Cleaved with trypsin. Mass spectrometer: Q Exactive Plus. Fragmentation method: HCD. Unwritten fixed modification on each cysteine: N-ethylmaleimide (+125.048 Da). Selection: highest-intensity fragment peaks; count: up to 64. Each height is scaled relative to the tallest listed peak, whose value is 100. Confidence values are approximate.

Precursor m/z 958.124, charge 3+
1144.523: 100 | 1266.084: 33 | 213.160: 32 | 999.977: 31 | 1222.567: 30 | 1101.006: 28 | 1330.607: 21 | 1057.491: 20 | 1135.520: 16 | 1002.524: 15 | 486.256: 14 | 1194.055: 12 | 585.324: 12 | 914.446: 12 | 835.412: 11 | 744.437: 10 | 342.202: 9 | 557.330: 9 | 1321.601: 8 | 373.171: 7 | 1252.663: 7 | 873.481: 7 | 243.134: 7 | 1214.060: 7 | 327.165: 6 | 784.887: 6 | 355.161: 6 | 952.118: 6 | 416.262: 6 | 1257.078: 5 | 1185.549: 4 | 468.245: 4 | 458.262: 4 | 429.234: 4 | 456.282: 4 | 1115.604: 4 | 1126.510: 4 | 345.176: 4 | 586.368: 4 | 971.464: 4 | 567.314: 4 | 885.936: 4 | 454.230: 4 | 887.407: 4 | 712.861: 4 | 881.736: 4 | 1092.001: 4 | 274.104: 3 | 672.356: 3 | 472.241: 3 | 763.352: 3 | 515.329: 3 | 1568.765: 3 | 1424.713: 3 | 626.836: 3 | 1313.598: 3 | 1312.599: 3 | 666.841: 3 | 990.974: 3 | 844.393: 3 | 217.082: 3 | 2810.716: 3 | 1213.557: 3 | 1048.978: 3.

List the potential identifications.
VLESGVSSN[+0.9840]GNGTTGSGDHIEEGTAVQLR
P(correct): 0.98

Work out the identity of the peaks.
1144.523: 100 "y23++" | 1266.084: 33 "y26++" | 213.160: 32 "b2+" | 999.977: 31 "y20++" | 1222.567: 30 "y25++" | 1101.006: 28 "y22++" | 1330.607: 21 "y27++" | 1057.491: 20 "y21++" | 1135.520: 16 "y23-H2O++" | 1002.524: 15 "y9+" | 486.256: 14 "b5+" | 1194.055: 12 "y24++" | 585.324: 12 "b6+" | 914.446: 12 "y18++" | 835.412: 11 "y16++" | 744.437: 10 "y7+" | 342.202: 9 "b3+" | 557.330: 9 "a6+" | 1321.601: 8 "y27-H2O++" | 373.171: 7 "internal-ESGV" | 1252.663: 7 "y11+" | 873.481: 7 "y8+" | 243.134: 7 "internal-LE" | 1214.060: 7 "y25-NH3++" | 327.165: 6 "n/a" | 784.887: 6 "y15++" | 355.161: 6 "n/a" | 952.118: 6 "prec-H2O+++" | 416.262: 6 "y3+" | 1257.078: 5 "y26-H2O++" | 1185.549: 4 "b13-H2O+" | 468.245: 4 "b5-H2O+" | 458.262: 4 "a5+" | 429.234: 4 "b4+" | 456.282: 4 "n/a" | 1115.604: 4 "y10+" | 1126.510: 4 "n/a" | 345.176: 4 "n/a" | 586.368: 4 "y5+" | 971.464: 4 "y19++" | 567.314: 4 "b6-H2O+" | 885.936: 4 "y17++" | 454.230: 4 "n/a" | 887.407: 4 "y27+++" | 712.861: 4 "y13++" | 881.736: 4 "n/a" | 1092.001: 4 "y22-H2O++" | 274.104: 3 "internal-ESG" | 672.356: 3 "b7+" | 472.241: 3 "n/a" | 763.352: 3 "n/a" | 515.329: 3 "y4+" | 1568.765: 3 "y15+" | 1424.713: 3 "y13+" | 626.836: 3 "y11++" | 1313.598: 3 "n/a" | 1312.599: 3 "n/a" | 666.841: 3 "n/a" | 990.974: 3 "y20-H2O++" | 844.393: 3 "y26+++" | 217.082: 3 "internal-ES" | 2810.716: 3 "n/a" | 1213.557: 3 "y25-H2O++" | 1048.978: 3 "y21-NH3++".